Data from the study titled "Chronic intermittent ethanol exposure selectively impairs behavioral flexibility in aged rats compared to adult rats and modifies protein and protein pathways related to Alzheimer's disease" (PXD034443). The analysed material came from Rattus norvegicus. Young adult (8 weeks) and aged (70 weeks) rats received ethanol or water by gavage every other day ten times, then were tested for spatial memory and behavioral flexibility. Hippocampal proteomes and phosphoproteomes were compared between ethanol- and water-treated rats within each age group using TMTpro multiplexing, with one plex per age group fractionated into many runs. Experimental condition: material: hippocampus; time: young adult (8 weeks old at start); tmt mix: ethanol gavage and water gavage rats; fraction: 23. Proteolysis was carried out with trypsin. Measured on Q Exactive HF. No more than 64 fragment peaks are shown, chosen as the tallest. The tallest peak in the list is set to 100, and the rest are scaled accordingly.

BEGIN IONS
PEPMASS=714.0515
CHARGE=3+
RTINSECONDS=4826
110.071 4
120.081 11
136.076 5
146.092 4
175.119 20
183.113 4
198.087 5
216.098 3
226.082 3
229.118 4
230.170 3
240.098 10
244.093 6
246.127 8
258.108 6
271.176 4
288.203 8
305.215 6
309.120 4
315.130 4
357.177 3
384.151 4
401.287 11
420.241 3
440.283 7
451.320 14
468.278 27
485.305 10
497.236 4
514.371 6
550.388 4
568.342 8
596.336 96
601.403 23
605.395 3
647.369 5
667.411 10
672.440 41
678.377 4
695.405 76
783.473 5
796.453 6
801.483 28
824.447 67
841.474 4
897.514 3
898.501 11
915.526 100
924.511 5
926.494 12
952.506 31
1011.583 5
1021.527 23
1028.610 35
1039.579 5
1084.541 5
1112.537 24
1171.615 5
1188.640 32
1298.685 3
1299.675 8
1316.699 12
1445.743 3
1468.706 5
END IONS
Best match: (+304.21)-YQVEQC(+57.02)INEASIIIR (99%)
Molecular formula: C87[13C]7H155N23[15N]2O29S
Theoretical neutral mass: 2139.1319 Da
Mass error: +0.4 ppm
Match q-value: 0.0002
Protein's organism: Rattus norvegicus
Peak labels:
m/z 136.076: imm Y
m/z 175.119: y1
m/z 216.098: internal-NE-CO
m/z 226.082: internal-NE-H2O
m/z 229.118: internal-VE
m/z 240.098: internal-EQ-H2O
m/z 244.093: internal-NE
m/z 258.108: internal-EQ
m/z 271.176: y2-NH3
m/z 288.203: y2
m/z 305.215: cleaved tag
m/z 315.130: internal-NEA
m/z 357.177: internal-QVE
m/z 401.287: y3
m/z 440.283: a1
m/z 468.278: b1
m/z 514.371: y4
m/z 568.342: a2
m/z 596.336: b2
m/z 601.403: y5
m/z 667.411: a3
m/z 672.440: y6
m/z 678.377: b3-NH3
m/z 695.405: b3
m/z 783.473: y7-H2O
m/z 796.453: a4
m/z 801.483: y7
m/z 824.447: b4
m/z 897.514: y8-H2O
m/z 898.501: y8-NH3
m/z 915.526: y8
m/z 924.511: a5
m/z 952.506: b5
m/z 1011.583: y9-NH3
m/z 1028.610: y9
m/z 1084.541: a6
m/z 1112.537: b6
m/z 1171.615: y10-NH3
m/z 1188.640: y10
m/z 1298.685: y11-H2O
m/z 1299.675: y11-NH3
m/z 1316.699: y11
m/z 1445.743: y12
m/z 1468.706: b9